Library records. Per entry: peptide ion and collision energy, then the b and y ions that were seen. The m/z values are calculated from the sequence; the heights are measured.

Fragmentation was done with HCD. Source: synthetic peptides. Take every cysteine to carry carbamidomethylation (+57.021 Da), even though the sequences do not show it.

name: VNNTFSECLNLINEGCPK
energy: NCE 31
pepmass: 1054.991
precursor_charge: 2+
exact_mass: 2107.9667
data:
  147.113: 7  # y1
  214.119: 45  # b2
  244.166: 62  # y2
  328.162: 21  # b3
  404.196: 19  # y3
  429.209: 20  # b4
  461.218: 42  # y4
  576.278: 5  # b5
  590.260: 30  # y5
  663.310: 3  # b6
  704.303: 100  # y6
  817.387: 48  # y7
  930.471: 32  # y8
  1044.514: 53  # y9
  1065.467: 2  # b9
  1157.598: 26  # y10
  1292.594: 5  # b11
  1317.629: 46  # y11
  1446.672: 21  # y12
  1533.704: 57  # y13
  1680.772: 21  # y14
  1781.820: 5  # y15

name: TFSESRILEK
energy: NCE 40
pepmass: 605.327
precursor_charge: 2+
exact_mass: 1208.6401
data:
  147.113: 51  # y1
  249.123: 32  # b2
  276.155: 11  # y2
  336.155: 5  # b3
  389.239: 6  # y3
  481.269: 10  # y8++
  502.324: 3  # y4
  554.803: 12  # y9++
  708.331: 12  # b6
  745.457: 24  # y6
  821.415: 4  # b7
  934.499: 8  # b8
  961.531: 100  # y8
  1063.542: 10  # b9
  1108.600: 9  # y9

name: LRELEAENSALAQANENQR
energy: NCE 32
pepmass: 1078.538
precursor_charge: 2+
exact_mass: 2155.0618
data:
  175.119: 80  # y1
  270.192: 31  # b2
  303.178: 24  # y2
  399.235: 35  # b3
  417.220: 100  # y3
  512.319: 15  # b4
  546.263: 16  # y4
  641.362: 90  # b5
  660.306: 30  # y5
  712.399: 17  # b6
  731.343: 44  # y6
  841.441: 69  # b7
  859.402: 36  # y7
  930.439: 65  # y8
  955.484: 23  # b8
  1021.996: 13  # y18++
  1042.516: 15  # b9
  1043.523: 43  # y9
  1113.553: 32  # b10
  1114.560: 58  # y10
  1201.592: 38  # y11
  1226.638: 35  # b11
  1297.675: 37  # b12
  1315.635: 86  # y12
  1425.733: 29  # b13
  1444.677: 26  # y13
  1496.770: 14  # b14
  1515.715: 81  # y14
  1610.813: 17  # b15
  1644.757: 22  # y15
  1739.856: 32  # b16
  1757.841: 21  # y16
  1886.884: 17  # y17
  1981.957: 15  # b18

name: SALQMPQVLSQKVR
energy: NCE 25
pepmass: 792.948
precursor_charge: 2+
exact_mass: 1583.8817
data:
  159.076: 2  # b2
  175.119: 5  # y1
  272.160: 9  # b3
  274.187: 2  # y2
  400.219: 24  # b4
  402.282: 2  # y3
  527.822: 18  # y9++
  530.341: 2  # y4
  531.260: 17  # b5
  593.342: 9  # y10++
  617.373: 9  # y5
  628.312: 1  # b6
  657.372: 10  # y11++
  713.914: 14  # y12++
  730.457: 8  # y6
  756.371: 2  # b7
  829.525: 3  # y7
  855.439: 4  # b8
  957.584: 2  # y8
  968.523: 1  # b9
  1054.637: 100  # y9
  1185.677: 23  # y10
  1313.736: 5  # y11
  1410.777: 3  # b13

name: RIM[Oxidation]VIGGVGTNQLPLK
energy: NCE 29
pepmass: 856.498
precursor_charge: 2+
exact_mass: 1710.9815
data:
  147.113: 26  # y1
  260.197: 10  # y2
  357.250: 100  # y3
  470.334: 12  # y4
  557.805: 7  # b11++
  621.835: 34  # b12++
  629.380: 8  # b5
  678.377: 18  # b13++
  686.402: 5  # b6
  712.435: 5  # y6
  842.492: 19  # b8
  899.513: 7  # b9
  1000.561: 11  # b10
  1114.604: 11  # b11
  1242.662: 21  # b12
  1355.746: 56  # b13

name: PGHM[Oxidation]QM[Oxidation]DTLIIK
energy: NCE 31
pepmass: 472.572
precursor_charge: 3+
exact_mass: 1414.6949
data:
  146.574: 1  # b3++
  147.113: 100  # y1
  155.081: 6  # b2
  187.144: 5  # y3++
  220.092: 3  # b4++
  260.197: 58  # y2
  284.121: 31  # b5++
  292.140: 24  # b3
  294.210: 1  # y5++
  357.639: 10  # b6++
  373.281: 20  # y3
  415.152: 32  # b7++
  425.241: 2  # y7++
  439.176: 13  # b4
  465.676: 67  # b8++
  486.365: 18  # y4
  489.270: 4  # y8++
  522.218: 35  # b9++
  562.788: 4  # y9++
  567.234: 9  # b5
  578.760: 5  # b10++
  587.413: 21  # y5
  659.828: 10  # y11++
  702.440: 21  # y6
  714.270: 2  # b6
  829.297: 2  # b7
  849.475: 6  # y7
  930.344: 5  # b8
  977.534: 1  # y8
  1043.428: 15  # b9
  1156.513: 4  # b10

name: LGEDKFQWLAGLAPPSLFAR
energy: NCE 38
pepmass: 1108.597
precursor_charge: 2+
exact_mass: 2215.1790
data:
  171.113: 14  # b2
  175.119: 27  # y1
  300.155: 7  # b3
  393.224: 10  # y3
  415.182: 21  # b4
  506.309: 11  # y4
  543.277: 15  # b5
  690.346: 25  # b6
  787.446: 100  # y7
  818.404: 10  # b7
  858.483: 39  # y8
  971.567: 12  # y9
  1028.589: 63  # y10
  1099.626: 71  # y11
  1212.710: 55  # y12
  1398.789: 38  # y13
  1526.848: 19  # y14
  1673.916: 13  # y15

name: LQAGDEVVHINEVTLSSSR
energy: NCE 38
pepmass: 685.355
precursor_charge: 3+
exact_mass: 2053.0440
data:
  175.119: 18  # y1
  242.150: 68  # b2
  262.151: 3  # y2
  313.187: 6  # b3
  349.183: 6  # y3
  436.215: 20  # y4
  549.299: 16  # y5
  621.826: 38  # y11++
  650.347: 42  # y6
  671.360: 8  # y12++
  749.415: 26  # y7
  785.415: 3  # y14++
  842.929: 2  # y15++
  871.439: 8  # y16++
  878.458: 23  # y8
  906.958: 11  # y17++
  992.501: 100  # y9
  1105.585: 72  # y10
  1242.644: 71  # y11
  1341.712: 23  # y12

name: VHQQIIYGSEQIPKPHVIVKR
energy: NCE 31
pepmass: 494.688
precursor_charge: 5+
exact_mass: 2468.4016
data:
  175.119: 21  # y1
  237.135: 24  # b2
  247.130: 6  # b4++
  303.214: 4  # y2
  303.672: 8  # b5++
  307.721: 4  # y5++
  358.570: 4  # y9+++
  365.193: 24  # b3
  376.250: 6  # y6++
  402.282: 6  # y3
  424.777: 54  # y7++
  488.824: 8  # y8++
  493.252: 100  # b4
  510.975: 12  # y13+++
  515.366: 22  # y4
  529.982: 33  # y14+++
  537.351: 97  # y9++
  584.337: 54  # y15+++
  593.893: 36  # y10++
  606.336: 96  # b5
  614.435: 9  # y5
  619.332: 5  # b16+++
  657.922: 16  # y11++
  719.420: 15  # b6
  722.443: 9  # y12++
  747.391: 6  # b13++
  765.959: 20  # y13++
  794.470: 38  # y14++
  848.547: 29  # y7
  876.002: 8  # y15++
  1073.694: 25  # y9

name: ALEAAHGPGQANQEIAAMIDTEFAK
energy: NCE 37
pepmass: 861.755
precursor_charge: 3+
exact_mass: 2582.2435
data:
  147.113: 38  # y1
  185.128: 100  # b2
  218.150: 28  # y2
  297.156: 6  # b6++
  314.171: 35  # b3
  365.218: 67  # y3
  385.208: 20  # b4
  456.245: 15  # b5
  466.733: 16  # b10++
  494.261: 28  # y4
  502.251: 13  # b11++
  559.273: 16  # b12++
  593.304: 41  # b6
  595.309: 66  # y5
  623.302: 36  # b13++
  650.326: 38  # b7
  687.823: 19  # b14++
  710.336: 56  # y6
  747.378: 5  # b8
  823.420: 45  # y7
  932.458: 78  # b10
  954.460: 34  # y8
  1003.496: 42  # b11
  1025.497: 47  # y9
  1096.534: 56  # y10
  1117.538: 34  # b12
  1135.547: 5  # y22++
  1209.618: 23  # y11
  1245.597: 12  # b13
  1338.661: 9  # y12
  1374.640: 17  # b14

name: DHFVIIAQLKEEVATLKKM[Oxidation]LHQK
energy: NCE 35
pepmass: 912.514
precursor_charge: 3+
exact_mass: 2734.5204
data:
  147.113: 17  # y1
  253.093: 100  # b2
  275.171: 5  # y2
  400.162: 86  # b3
  412.230: 10  # y3
  499.230: 47  # b4
  525.314: 6  # y4
  612.314: 24  # b5
  672.350: 6  # y5
  725.398: 9  # b6
  796.435: 6  # b7
  797.435: 5  # b14++
  800.445: 7  # y6
  849.982: 5  # y14++
  924.494: 5  # b8
  928.540: 7  # y7
  1006.072: 7  # y17++
  1119.156: 8  # y19++
  1168.690: 5  # y20++
  1242.224: 7  # y21++

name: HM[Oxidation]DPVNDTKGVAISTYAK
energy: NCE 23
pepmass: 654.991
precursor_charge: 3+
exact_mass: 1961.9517
data:
  147.113: 16  # y1
  218.150: 6  # y2
  285.102: 22  # b2
  400.129: 41  # b3
  519.303: 10  # y10++
  556.245: 8  # b10++
  569.827: 100  # y11++
  596.250: 17  # b5
  605.780: 25  # b11++
  641.298: 20  # b12++
  682.377: 10  # y6
  753.414: 37  # y7
  782.422: 56  # y15++
  825.320: 63  # b7
  839.936: 37  # y16++
  909.504: 62  # y9
  913.454: 48  # y17++
  926.367: 30  # b8

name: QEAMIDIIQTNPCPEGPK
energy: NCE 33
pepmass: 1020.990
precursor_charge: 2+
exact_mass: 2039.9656
data:
  258.108: 25  # b2
  301.187: 23  # y3
  329.146: 58  # b3
  460.186: 21  # b4
  527.282: 71  # y5
  687.313: 9  # y6
  688.297: 10  # b6
  784.366: 100  # y7
  898.409: 33  # y8
  999.456: 48  # y9
  1127.515: 44  # y10
  1240.599: 58  # y11
  1353.683: 7  # y12
  1468.710: 23  # y13